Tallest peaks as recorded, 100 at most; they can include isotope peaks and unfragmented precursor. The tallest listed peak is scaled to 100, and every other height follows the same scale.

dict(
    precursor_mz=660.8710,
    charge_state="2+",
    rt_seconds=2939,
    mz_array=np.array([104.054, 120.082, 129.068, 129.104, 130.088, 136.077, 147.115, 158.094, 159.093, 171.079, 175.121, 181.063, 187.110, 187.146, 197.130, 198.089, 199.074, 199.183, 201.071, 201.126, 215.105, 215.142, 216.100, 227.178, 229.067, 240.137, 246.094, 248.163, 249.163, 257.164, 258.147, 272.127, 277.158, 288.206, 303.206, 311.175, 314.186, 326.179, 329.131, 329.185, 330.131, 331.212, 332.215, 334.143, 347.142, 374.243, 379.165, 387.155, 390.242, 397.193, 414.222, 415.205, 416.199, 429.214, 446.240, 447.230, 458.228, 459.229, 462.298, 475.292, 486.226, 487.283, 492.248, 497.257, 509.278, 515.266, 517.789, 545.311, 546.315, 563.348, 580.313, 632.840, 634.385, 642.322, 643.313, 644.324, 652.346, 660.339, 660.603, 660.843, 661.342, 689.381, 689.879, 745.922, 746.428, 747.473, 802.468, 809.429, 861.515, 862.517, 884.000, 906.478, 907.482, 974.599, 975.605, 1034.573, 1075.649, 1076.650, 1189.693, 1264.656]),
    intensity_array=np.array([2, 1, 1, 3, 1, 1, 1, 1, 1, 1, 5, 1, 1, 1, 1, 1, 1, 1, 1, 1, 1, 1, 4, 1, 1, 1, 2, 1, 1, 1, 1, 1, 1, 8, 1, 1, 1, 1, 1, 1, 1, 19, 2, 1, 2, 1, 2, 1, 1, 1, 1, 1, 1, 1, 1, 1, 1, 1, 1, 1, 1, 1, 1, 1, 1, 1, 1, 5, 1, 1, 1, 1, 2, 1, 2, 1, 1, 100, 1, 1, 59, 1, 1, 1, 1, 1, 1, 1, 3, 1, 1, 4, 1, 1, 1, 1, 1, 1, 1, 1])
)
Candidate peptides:
  MNTINLATTITK (very high, 99%)
Modifications: none
Precursor error: +11.8 ppm
Matched intensity: 9%
Bond coverage: 10 of 11
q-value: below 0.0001
From protein: Anaerobic ribonucleoside-triphosphate reductase (nrdD, A0ABS7V311)
Measured neutral mass: 1319.727 Da
Residues whose order the peaks leave open: T9-I10
Marked peaks:
129.104,y1-H2O
861.515,y8
246.094,b2
347.142,b3
104.054,immonium M
634.385,y6
248.163,y2
329.131,b3-H2O
1075.649,y10
974.599,y9
147.115,y1
862.517,y8 iso1
747.473,y7
563.348,y5
1076.650,y10 iso1
462.298,y4
229.067,b2-NH3
130.088,y1-NH3
975.605,y9 iso1
1189.693,y11
Likely interfering peptide: TNYLILTEKPSAAANFTK (3+, m/z 661.37): b2 216.100, b3 379.165, b4 492.248, y4 509.278, y5 580.313, y8 809.429, y9 906.478, y10 1034.573

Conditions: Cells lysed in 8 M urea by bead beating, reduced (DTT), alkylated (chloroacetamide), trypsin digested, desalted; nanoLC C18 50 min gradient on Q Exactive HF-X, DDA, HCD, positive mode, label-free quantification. Sample details: material: bacterial cells; medium: meat simulation medium; time: exponential growth phase. Protease: trypsin. Spectra were acquired by HCD fragmentation; the instrument was Q Exactive HF-X.